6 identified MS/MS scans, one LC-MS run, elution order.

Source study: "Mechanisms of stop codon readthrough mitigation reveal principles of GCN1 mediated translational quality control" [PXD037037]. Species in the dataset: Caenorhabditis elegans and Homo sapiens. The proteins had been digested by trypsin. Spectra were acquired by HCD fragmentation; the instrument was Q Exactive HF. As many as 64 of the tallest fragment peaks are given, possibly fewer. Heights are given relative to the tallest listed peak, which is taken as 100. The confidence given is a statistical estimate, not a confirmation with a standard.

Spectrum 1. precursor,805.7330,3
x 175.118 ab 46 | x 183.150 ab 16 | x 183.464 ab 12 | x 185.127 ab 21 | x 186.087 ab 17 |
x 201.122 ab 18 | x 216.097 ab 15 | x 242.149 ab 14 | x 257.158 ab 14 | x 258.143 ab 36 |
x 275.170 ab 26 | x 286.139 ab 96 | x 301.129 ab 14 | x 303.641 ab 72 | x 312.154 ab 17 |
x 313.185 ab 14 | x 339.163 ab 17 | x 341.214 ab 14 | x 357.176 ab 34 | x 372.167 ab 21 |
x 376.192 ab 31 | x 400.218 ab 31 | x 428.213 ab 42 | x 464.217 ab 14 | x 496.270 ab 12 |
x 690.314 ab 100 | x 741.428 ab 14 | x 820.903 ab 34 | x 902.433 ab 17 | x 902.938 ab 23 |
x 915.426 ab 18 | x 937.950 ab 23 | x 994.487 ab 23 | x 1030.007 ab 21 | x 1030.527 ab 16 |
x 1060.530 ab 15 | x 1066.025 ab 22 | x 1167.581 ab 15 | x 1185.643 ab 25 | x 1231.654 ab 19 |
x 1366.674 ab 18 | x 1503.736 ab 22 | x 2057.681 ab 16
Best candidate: DGLAALAYHAGLSDSARDEVQQK
Estimated confidence: 90%
Elemental formula: C102H163N31O37; Calculated mass: 2414.1826 Da; Mass error: -2.3 ppm; Protein match: RecQ-like DNA helicase BLM (BLM, P54132)
Identified fragments:
x 175.118 ab 46 annotation n/a | x 183.150 ab 16 annotation n/a | x 183.464 ab 12 annotation n/a | x 185.127 ab 21 annotation n/a | x 186.087 ab 17 annotation n/a |
x 201.122 ab 18 annotation n/a | x 216.097 ab 15 annotation n/a | x 242.149 ab 14 annotation internal-GLA | x 257.158 ab 14 annotation y2-H2O+ | x 258.143 ab 36 annotation a3+ |
x 275.170 ab 26 annotation y2+ | x 286.139 ab 96 annotation b3+ | x 301.129 ab 14 annotation n/a | x 303.641 ab 72 annotation n/a | x 312.154 ab 17 annotation n/a |
x 313.185 ab 14 annotation internal-GLAA | x 339.163 ab 17 annotation b4-H2O+ | x 341.214 ab 14 annotation n/a | x 357.176 ab 34 annotation b4+ | x 372.167 ab 21 annotation internal-AYH |
x 376.192 ab 31 annotation n/a | x 400.218 ab 31 annotation a5+ | x 428.213 ab 42 annotation b5+ | x 464.217 ab 14 annotation n/a | x 496.270 ab 12 annotation n/a |
x 690.314 ab 100 annotation n/a | x 741.428 ab 14 annotation n/a | x 820.903 ab 34 annotation y15++ | x 902.433 ab 17 annotation y16++ | x 902.938 ab 23 annotation y16++ 13C |
x 915.426 ab 18 annotation n/a | x 937.950 ab 23 annotation y17++ | x 994.487 ab 23 annotation y18++ | x 1030.007 ab 21 annotation y19++ | x 1030.527 ab 16 annotation n/a |
x 1060.530 ab 15 annotation y9+ | x 1066.025 ab 22 annotation n/a | x 1167.581 ab 15 annotation n/a | x 1185.643 ab 25 annotation n/a | x 1231.654 ab 19 annotation n/a |
x 1366.674 ab 18 annotation n/a | x 1503.736 ab 22 annotation y14+ | x 2057.681 ab 16 annotation n/a

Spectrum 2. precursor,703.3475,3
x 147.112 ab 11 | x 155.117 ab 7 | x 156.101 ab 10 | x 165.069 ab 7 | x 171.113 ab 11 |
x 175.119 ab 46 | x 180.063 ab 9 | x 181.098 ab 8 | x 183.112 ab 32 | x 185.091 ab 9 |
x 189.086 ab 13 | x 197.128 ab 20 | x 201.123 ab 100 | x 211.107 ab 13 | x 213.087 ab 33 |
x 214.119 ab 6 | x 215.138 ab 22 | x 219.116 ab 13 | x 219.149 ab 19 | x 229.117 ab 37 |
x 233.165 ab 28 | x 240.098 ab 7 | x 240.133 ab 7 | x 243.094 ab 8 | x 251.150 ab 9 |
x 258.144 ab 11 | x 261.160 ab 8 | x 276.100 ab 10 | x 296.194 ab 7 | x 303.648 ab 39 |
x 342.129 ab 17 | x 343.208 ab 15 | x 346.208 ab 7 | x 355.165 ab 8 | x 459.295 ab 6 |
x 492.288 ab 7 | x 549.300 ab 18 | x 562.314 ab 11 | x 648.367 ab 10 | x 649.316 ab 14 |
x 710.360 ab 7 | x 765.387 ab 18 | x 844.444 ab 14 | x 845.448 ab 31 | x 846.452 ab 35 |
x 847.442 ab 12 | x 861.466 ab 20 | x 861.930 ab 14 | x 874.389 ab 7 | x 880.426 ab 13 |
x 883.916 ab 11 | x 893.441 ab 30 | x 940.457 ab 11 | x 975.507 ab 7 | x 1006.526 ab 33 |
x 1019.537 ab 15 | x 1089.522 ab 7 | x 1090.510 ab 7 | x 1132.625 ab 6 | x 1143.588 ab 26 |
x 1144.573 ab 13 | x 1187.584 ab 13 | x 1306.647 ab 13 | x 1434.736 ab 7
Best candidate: EVLGSGMQYHLQSNEFLR
Estimated confidence: 99%
Elemental formula: C92H142N26O29S; Calculated mass: 2107.0157 Da; Mass error: +2.4 ppm; Protein match: Interferon-related developmental regulator 1 (IFRD1, O00458)
Identified fragments:
x 147.112 ab 11 annotation n/a | x 155.117 ab 7 annotation n/a | x 156.101 ab 10 annotation n/a | x 165.069 ab 7 annotation n/a | x 171.113 ab 11 annotation n/a |
x 175.119 ab 46 annotation y1+ | x 180.063 ab 9 annotation n/a | x 181.098 ab 8 annotation n/a | x 183.112 ab 32 annotation n/a | x 185.091 ab 9 annotation n/a |
x 189.086 ab 13 annotation n/a | x 197.128 ab 20 annotation n/a | x 201.123 ab 100 annotation a2+ | x 211.107 ab 13 annotation b2-H2O+ | x 213.087 ab 33 annotation n/a |
x 214.119 ab 6 annotation n/a | x 215.138 ab 22 annotation n/a | x 219.116 ab 13 annotation n/a | x 219.149 ab 19 annotation n/a | x 229.117 ab 37 annotation b2+ |
x 233.165 ab 28 annotation n/a | x 240.098 ab 7 annotation n/a | x 240.133 ab 7 annotation internal-LGS-H2O | x 243.094 ab 8 annotation n/a | x 251.150 ab 9 annotation n/a |
x 258.144 ab 11 annotation internal-LGS | x 261.160 ab 8 annotation n/a | x 276.100 ab 10 annotation internal-SGM | x 296.194 ab 7 annotation n/a | x 303.648 ab 39 annotation n/a |
x 342.129 ab 17 annotation n/a | x 343.208 ab 15 annotation n/a | x 346.208 ab 7 annotation n/a | x 355.165 ab 8 annotation n/a | x 459.295 ab 6 annotation n/a |
x 492.288 ab 7 annotation n/a | x 549.300 ab 18 annotation n/a | x 562.314 ab 11 annotation n/a | x 648.367 ab 10 annotation n/a | x 649.316 ab 14 annotation n/a |
x 710.360 ab 7 annotation n/a | x 765.387 ab 18 annotation y6+ | x 844.444 ab 14 annotation n/a | x 845.448 ab 31 annotation n/a | x 846.452 ab 35 annotation n/a |
x 847.442 ab 12 annotation n/a | x 861.466 ab 20 annotation n/a | x 861.930 ab 14 annotation n/a | x 874.389 ab 7 annotation n/a | x 880.426 ab 13 annotation n/a |
x 883.916 ab 11 annotation y15++ | x 893.441 ab 30 annotation y7+ | x 940.457 ab 11 annotation y16++ | x 975.507 ab 7 annotation n/a | x 1006.526 ab 33 annotation y8+ |
x 1019.537 ab 15 annotation n/a | x 1089.522 ab 7 annotation n/a | x 1090.510 ab 7 annotation n/a | x 1132.625 ab 6 annotation n/a | x 1143.588 ab 26 annotation y9+ |
x 1144.573 ab 13 annotation n/a | x 1187.584 ab 13 annotation n/a | x 1306.647 ab 13 annotation y10+ | x 1434.736 ab 7 annotation n/a

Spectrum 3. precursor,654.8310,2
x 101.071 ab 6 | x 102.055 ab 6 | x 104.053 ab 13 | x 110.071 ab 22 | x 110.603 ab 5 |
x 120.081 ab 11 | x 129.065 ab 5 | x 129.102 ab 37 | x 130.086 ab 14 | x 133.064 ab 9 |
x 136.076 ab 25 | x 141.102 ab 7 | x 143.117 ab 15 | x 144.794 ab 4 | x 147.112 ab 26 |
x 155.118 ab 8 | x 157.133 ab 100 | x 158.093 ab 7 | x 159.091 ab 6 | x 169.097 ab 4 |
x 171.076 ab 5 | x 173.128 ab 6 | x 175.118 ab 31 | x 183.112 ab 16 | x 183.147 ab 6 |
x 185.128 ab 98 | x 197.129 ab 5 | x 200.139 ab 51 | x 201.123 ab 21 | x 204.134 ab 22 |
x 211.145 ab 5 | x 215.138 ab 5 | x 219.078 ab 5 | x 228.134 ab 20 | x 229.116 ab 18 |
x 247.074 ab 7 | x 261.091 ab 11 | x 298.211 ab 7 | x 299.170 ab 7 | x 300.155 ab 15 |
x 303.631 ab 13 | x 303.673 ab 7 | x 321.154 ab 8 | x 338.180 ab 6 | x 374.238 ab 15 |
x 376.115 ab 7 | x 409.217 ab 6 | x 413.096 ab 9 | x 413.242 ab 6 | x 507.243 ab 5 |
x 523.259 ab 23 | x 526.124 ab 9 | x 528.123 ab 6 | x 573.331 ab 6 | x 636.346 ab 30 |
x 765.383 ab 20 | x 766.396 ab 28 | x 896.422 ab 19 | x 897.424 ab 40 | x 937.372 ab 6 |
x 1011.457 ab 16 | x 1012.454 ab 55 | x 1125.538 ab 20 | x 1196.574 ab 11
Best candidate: LALDMEINAYR
Estimated confidence: 99%
Elemental formula: C57H93N15O18S; Calculated mass: 1307.6544 Da; Mass error: -5.3 ppm; Protein match: Lamin-B2 (LMNB2, Q03252)
Identified fragments:
x 101.071 ab 6 annotation n/a | x 102.055 ab 6 annotation E immonium | x 104.053 ab 13 annotation M immonium | x 110.071 ab 22 annotation n/a | x 110.603 ab 5 annotation n/a |
x 120.081 ab 11 annotation n/a | x 129.065 ab 5 annotation n/a | x 129.102 ab 37 annotation n/a | x 130.086 ab 14 annotation n/a | x 133.064 ab 9 annotation n/a |
x 136.076 ab 25 annotation Y immonium | x 141.102 ab 7 annotation n/a | x 143.117 ab 15 annotation n/a | x 144.794 ab 4 annotation n/a | x 147.112 ab 26 annotation n/a |
x 155.118 ab 8 annotation n/a | x 157.133 ab 100 annotation a2+ | x 158.093 ab 7 annotation y1-NH3+ | x 159.091 ab 6 annotation n/a | x 169.097 ab 4 annotation n/a |
x 171.076 ab 5 annotation n/a | x 173.128 ab 6 annotation n/a | x 175.118 ab 31 annotation y1+ | x 183.112 ab 16 annotation n/a | x 183.147 ab 6 annotation n/a |
x 185.128 ab 98 annotation b2+ | x 197.129 ab 5 annotation n/a | x 200.139 ab 51 annotation n/a | x 201.123 ab 21 annotation n/a | x 204.134 ab 22 annotation n/a |
x 211.145 ab 5 annotation n/a | x 215.138 ab 5 annotation n/a | x 219.078 ab 5 annotation n/a | x 228.134 ab 20 annotation n/a | x 229.116 ab 18 annotation n/a |
x 247.074 ab 7 annotation n/a | x 261.091 ab 11 annotation n/a | x 298.211 ab 7 annotation b3+ | x 299.170 ab 7 annotation internal-INA | x 300.155 ab 15 annotation internal-ALD |
x 303.631 ab 13 annotation n/a | x 303.673 ab 7 annotation n/a | x 321.154 ab 8 annotation y2-NH3+ | x 338.180 ab 6 annotation y2+ | x 374.238 ab 15 annotation n/a |
x 376.115 ab 7 annotation internal-DME | x 409.217 ab 6 annotation y3+ | x 413.096 ab 9 annotation n/a | x 413.242 ab 6 annotation b4+ | x 507.243 ab 5 annotation n/a |
x 523.259 ab 23 annotation y4+ | x 526.124 ab 9 annotation n/a | x 528.123 ab 6 annotation n/a | x 573.331 ab 6 annotation n/a | x 636.346 ab 30 annotation y5+ |
x 765.383 ab 20 annotation y6+ | x 766.396 ab 28 annotation n/a | x 896.422 ab 19 annotation y7+ | x 897.424 ab 40 annotation n/a | x 937.372 ab 6 annotation n/a |
x 1011.457 ab 16 annotation y8+ | x 1012.454 ab 55 annotation n/a | x 1125.538 ab 20 annotation n/a | x 1196.574 ab 11 annotation n/a

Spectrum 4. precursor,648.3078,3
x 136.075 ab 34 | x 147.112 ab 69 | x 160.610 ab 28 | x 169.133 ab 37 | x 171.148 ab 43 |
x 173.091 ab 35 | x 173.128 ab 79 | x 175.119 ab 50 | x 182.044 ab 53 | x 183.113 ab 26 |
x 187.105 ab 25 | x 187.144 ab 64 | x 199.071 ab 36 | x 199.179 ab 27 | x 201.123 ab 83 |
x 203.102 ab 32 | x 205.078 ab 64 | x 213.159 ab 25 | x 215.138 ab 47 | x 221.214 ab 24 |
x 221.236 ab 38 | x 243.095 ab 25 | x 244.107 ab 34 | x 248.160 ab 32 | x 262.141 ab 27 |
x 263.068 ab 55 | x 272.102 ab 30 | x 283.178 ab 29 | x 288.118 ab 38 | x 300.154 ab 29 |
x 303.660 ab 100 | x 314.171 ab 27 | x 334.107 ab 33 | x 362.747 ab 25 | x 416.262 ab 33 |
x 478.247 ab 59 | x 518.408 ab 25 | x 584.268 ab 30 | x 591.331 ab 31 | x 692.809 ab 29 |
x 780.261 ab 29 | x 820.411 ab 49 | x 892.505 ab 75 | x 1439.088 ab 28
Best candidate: DM(+15.99)ATETDASLSTLLTETK
Estimated confidence: 90%
Elemental formula: C79H135N19O35S; Calculated mass: 1941.9089 Da; Mass error: -3.8 ppm; Protein match: Tudor and KH domain-containing protein (TDRKH, Q9Y2W6)
Identified fragments:
x 136.075 ab 34 annotation n/a | x 147.112 ab 69 annotation y1+ | x 160.610 ab 28 annotation n/a | x 169.133 ab 37 annotation n/a | x 171.148 ab 43 annotation n/a |
x 173.091 ab 35 annotation n/a | x 173.128 ab 79 annotation n/a | x 175.119 ab 50 annotation n/a | x 182.044 ab 53 annotation n/a | x 183.113 ab 26 annotation n/a |
x 187.105 ab 25 annotation n/a | x 187.144 ab 64 annotation n/a | x 199.071 ab 36 annotation b2-CH4SO+ | x 199.179 ab 27 annotation n/a | x 201.123 ab 83 annotation n/a |
x 203.102 ab 32 annotation n/a | x 205.078 ab 64 annotation n/a | x 213.159 ab 25 annotation n/a | x 215.138 ab 47 annotation n/a | x 221.214 ab 24 annotation n/a |
x 221.236 ab 38 annotation n/a | x 243.095 ab 25 annotation n/a | x 244.107 ab 34 annotation n/a | x 248.160 ab 32 annotation y2+ | x 262.141 ab 27 annotation n/a |
x 263.068 ab 55 annotation b2+ | x 272.102 ab 30 annotation n/a | x 283.178 ab 29 annotation n/a | x 288.118 ab 38 annotation internal-TDA | x 300.154 ab 29 annotation n/a |
x 303.660 ab 100 annotation n/a | x 314.171 ab 27 annotation n/a | x 334.107 ab 33 annotation b3+ | x 362.747 ab 25 annotation n/a | x 416.262 ab 33 annotation n/a |
x 478.247 ab 59 annotation y4+ | x 518.408 ab 25 annotation n/a | x 584.268 ab 30 annotation n/a | x 591.331 ab 31 annotation y5+ | x 692.809 ab 29 annotation n/a |
x 780.261 ab 29 annotation b7+ | x 820.411 ab 49 annotation n/a | x 892.505 ab 75 annotation y8+ | x 1439.088 ab 28 annotation n/a

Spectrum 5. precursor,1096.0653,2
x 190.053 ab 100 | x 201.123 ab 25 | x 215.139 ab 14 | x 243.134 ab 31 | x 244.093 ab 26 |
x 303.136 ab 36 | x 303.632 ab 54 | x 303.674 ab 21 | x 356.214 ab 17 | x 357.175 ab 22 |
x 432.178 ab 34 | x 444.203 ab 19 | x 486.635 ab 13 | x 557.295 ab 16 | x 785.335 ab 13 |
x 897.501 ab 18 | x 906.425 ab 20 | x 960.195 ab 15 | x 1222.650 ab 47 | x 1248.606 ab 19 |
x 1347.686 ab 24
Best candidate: TVQDLTSVVQTLLQQM(+15.99)QDK
Estimated confidence: 90%
Elemental formula: C92H159N25O34S; Calculated mass: 2190.1202 Da; Mass error: -1.9 ppm; Protein match: Heat shock factor-binding protein 1 (HSBP1, O75506)
Identified fragments:
x 190.053 ab 100 annotation n/a | x 201.123 ab 25 annotation b2+ | x 215.139 ab 14 annotation n/a | x 243.134 ab 31 annotation n/a | x 244.093 ab 26 annotation n/a |
x 303.136 ab 36 annotation n/a | x 303.632 ab 54 annotation n/a | x 303.674 ab 21 annotation n/a | x 356.214 ab 17 annotation n/a | x 357.175 ab 22 annotation internal-QDL |
x 432.178 ab 34 annotation n/a | x 444.203 ab 19 annotation b4+ | x 486.635 ab 13 annotation n/a | x 557.295 ab 16 annotation b5+ | x 785.335 ab 13 annotation n/a |
x 897.501 ab 18 annotation n/a | x 906.425 ab 20 annotation y7+ | x 960.195 ab 15 annotation n/a | x 1222.650 ab 47 annotation n/a | x 1248.606 ab 19 annotation y10+ |
x 1347.686 ab 24 annotation y11+

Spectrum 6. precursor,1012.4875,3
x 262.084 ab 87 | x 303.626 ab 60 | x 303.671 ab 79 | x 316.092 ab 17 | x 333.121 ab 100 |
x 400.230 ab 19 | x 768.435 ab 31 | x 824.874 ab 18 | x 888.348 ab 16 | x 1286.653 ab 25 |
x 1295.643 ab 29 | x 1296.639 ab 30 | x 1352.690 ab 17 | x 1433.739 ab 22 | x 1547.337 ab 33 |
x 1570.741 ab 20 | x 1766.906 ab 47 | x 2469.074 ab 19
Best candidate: M(+15.99)NAISGWQAFFPVHFQEFNPALSPQR
Estimated confidence: 90%
Elemental formula: C141H199N37O37S; Calculated mass: 3034.4548 Da; Mass error: -4.7 ppm; Protein match: Chondroitin sulfate glucuronyltransferase (CHPF2, Q9P2E5)
Identified fragments:
x 262.084 ab 87 annotation b2+ | x 303.626 ab 60 annotation n/a | x 303.671 ab 79 annotation n/a | x 316.092 ab 17 annotation b3-NH3+ | x 333.121 ab 100 annotation b3+ |
x 400.230 ab 19 annotation y3+ | x 768.435 ab 31 annotation y7+ | x 824.874 ab 18 annotation n/a | x 888.348 ab 16 annotation n/a | x 1286.653 ab 25 annotation y11+ |
x 1295.643 ab 29 annotation y22++ | x 1296.639 ab 30 annotation n/a | x 1352.690 ab 17 annotation n/a | x 1433.739 ab 22 annotation y12+ | x 1547.337 ab 33 annotation n/a |
x 1570.741 ab 20 annotation n/a | x 1766.906 ab 47 annotation y15+ | x 2469.074 ab 19 annotation n/a